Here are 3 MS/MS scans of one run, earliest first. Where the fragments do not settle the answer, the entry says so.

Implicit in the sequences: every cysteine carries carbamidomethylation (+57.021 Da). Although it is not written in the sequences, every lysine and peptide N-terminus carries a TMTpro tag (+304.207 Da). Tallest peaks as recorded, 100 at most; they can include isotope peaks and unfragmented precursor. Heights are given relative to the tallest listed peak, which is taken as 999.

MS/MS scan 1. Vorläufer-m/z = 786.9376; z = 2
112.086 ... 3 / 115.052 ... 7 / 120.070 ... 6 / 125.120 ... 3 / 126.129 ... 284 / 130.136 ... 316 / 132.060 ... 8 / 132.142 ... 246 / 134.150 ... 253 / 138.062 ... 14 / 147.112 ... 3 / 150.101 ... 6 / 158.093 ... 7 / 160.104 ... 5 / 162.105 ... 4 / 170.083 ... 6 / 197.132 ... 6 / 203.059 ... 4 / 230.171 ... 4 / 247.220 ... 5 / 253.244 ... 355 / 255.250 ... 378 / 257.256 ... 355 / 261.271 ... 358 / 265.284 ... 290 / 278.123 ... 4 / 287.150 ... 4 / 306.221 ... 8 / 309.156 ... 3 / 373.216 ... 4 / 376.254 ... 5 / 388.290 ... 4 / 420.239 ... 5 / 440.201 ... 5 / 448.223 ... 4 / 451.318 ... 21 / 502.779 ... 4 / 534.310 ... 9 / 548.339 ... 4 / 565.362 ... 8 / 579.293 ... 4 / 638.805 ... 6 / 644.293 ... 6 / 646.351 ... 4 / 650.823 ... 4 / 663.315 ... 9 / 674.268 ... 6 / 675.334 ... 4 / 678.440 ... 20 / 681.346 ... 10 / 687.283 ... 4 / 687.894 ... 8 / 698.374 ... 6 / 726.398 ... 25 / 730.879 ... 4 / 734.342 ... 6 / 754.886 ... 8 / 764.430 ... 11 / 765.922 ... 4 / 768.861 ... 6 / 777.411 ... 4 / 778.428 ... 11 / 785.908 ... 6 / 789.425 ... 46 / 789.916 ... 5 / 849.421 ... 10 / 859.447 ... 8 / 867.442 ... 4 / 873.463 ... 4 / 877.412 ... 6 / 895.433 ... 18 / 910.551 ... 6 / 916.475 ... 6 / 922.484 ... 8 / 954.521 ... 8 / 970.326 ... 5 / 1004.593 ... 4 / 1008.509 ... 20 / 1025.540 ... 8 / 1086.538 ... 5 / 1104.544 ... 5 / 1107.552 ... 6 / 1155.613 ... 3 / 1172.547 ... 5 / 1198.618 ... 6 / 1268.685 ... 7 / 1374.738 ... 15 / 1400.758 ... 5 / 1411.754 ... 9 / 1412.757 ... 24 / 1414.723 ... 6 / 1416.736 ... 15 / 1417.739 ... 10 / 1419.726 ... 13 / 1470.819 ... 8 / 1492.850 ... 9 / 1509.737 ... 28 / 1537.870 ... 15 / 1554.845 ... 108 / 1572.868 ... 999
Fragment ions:
y1 +K	451.318
y5²⁺	420.239
y6 +D	954.521
y7 +A	1025.540
b1 +A	376.254
b3 +TA	548.339
b6 +ADD	849.421
y7-NH3	1008.509
b9-H2O	1104.544
precursor-NH3²⁺	778.428
precursor	1572.868
reporter	126.129
reporter	130.136
reporter	132.142
reporter	134.150
Best candidate: ATAADDSSVK
Assignment confidence: toss-up
Precursor neutral mass: 1571.861 Da

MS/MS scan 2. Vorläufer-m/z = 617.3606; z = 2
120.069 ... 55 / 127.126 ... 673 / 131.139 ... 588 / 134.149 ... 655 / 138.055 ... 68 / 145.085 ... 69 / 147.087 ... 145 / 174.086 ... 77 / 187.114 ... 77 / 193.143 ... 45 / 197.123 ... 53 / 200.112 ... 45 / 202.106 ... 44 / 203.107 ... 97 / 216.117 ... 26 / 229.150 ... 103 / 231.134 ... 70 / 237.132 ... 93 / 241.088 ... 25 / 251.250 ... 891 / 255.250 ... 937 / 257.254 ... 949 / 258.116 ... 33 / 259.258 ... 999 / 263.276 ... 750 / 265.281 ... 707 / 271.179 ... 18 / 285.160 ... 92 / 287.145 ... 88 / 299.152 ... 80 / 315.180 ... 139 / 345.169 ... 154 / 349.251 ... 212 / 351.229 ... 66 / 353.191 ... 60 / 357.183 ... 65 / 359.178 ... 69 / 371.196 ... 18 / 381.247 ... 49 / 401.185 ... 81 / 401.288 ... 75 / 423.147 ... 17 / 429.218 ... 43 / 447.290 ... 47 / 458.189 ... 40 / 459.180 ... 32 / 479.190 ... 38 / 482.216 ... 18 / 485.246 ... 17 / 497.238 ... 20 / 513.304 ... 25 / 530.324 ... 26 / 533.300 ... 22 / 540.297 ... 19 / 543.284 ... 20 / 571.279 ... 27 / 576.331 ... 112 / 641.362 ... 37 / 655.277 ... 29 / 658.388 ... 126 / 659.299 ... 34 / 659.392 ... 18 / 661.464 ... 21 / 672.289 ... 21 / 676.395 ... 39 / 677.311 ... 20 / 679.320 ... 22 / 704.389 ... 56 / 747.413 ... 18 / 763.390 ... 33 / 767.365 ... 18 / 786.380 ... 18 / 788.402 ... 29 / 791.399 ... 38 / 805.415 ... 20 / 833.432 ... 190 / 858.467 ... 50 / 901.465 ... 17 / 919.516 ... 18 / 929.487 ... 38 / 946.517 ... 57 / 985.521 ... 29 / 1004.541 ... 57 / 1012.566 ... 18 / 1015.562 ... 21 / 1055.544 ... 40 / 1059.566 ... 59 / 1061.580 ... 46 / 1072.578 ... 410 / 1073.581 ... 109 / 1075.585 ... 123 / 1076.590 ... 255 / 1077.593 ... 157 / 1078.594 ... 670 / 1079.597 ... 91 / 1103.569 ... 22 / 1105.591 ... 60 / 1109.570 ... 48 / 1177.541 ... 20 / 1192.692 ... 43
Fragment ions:
y3 +LIR	401.288
y4 +E	530.324
y5 +Q	658.388
y7 +AE	858.467
b2 +AA	447.290
b3 +E	576.331
b4 +Q	704.389
b5 +E	833.432
b6 +L	946.517
y2-NH3	271.179
y4-NH3	513.304
y5-NH3	641.362
b6-NH3	929.487
a4	676.395
reporter	127.126
reporter	131.139
reporter	134.149
y5 isotope	659.392
Best candidate: AAEQELIR
Assignment confidence: very likely
PTMs: only the fixed ones
Monoisotopic mass: 1232.7049 Da
Precursor neutral mass: 1232.707 Da

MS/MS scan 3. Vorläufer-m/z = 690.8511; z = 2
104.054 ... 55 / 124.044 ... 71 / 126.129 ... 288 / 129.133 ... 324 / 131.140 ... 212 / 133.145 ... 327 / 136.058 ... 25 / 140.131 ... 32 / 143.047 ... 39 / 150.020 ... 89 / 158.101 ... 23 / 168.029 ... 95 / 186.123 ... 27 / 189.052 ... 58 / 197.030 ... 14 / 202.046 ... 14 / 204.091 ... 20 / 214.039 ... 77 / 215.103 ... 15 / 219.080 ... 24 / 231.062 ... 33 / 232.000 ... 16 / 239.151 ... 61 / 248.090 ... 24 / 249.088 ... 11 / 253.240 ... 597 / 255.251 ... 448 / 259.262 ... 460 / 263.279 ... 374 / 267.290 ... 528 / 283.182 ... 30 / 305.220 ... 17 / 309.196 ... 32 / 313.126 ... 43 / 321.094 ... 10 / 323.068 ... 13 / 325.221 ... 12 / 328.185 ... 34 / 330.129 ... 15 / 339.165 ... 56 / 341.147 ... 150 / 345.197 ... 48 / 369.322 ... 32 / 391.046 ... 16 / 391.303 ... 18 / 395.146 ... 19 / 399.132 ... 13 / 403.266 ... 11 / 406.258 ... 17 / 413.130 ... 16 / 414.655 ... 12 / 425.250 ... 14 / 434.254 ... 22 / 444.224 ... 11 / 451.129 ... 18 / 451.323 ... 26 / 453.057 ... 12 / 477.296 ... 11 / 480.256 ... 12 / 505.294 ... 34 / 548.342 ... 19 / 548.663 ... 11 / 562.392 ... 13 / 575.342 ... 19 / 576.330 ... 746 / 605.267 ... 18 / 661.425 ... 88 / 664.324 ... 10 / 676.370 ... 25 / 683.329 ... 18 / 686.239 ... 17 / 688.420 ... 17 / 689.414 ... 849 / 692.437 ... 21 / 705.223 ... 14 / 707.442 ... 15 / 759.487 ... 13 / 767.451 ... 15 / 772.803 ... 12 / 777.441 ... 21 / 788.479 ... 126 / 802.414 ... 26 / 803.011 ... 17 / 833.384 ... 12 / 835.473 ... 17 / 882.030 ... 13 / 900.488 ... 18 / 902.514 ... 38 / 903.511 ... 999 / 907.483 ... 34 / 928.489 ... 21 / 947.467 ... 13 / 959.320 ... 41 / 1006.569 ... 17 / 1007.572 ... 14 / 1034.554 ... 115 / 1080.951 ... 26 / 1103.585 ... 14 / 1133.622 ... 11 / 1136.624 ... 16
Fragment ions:
y2 +ND	248.090
b1 +E	434.254
b2 +A	505.294
b3 +A	576.330
b5 +LV	788.479
b6 +D	903.511
b7 +M	1034.554
b8 +V	1133.622
y2-NH3	231.062
y3-NH3	330.129
a1	406.258
a2	477.296
a3	548.342
internal LVD	328.185
imm. M	104.054
reporter	126.129
reporter	129.133
reporter	131.140
reporter	133.145
Best candidate: EAALVDMVND
Assignment confidence: near certain
PTMs: only the fixed ones
Monoisotopic mass: 1379.6927 Da
Precursor neutral mass: 1379.688 Da

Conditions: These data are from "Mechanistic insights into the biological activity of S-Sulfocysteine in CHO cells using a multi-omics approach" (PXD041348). Sample: Cricetulus griseus. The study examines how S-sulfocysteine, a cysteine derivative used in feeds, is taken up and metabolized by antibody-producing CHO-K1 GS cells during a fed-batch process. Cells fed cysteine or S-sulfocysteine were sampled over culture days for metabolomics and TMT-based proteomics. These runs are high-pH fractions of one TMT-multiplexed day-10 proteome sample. The sample: run type: fraction series; strain: CHO-K1 GS; material: cells; extract: tryptic peptides, high pH reversed-phase fraction; fraction: fraction 1. Digested with trypsin. Instrument | timsTOF Pro.